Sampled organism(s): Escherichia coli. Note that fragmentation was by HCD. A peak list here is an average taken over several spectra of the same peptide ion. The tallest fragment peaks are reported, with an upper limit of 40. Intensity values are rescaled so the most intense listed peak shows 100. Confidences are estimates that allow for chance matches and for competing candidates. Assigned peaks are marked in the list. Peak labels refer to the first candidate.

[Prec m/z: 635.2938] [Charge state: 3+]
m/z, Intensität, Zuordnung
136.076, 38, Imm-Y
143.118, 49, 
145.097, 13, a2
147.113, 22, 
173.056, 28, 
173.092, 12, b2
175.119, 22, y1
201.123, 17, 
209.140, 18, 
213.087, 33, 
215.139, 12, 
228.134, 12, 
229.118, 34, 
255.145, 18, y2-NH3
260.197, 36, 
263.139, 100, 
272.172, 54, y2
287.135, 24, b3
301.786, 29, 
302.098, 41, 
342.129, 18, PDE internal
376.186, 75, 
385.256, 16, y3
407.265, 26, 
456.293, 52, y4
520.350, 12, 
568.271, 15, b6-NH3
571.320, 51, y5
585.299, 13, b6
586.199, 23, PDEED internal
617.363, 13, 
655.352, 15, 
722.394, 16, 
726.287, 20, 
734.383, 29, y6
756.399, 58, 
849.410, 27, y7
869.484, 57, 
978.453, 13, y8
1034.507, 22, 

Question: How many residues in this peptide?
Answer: Length: 17 residues.

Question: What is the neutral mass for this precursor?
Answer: Mass (neutral) 1902.860 Da, computed as (m/z − 1.00728) × 3.

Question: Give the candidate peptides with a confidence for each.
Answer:
  TANLGQPDEEDYDAIPR 0.99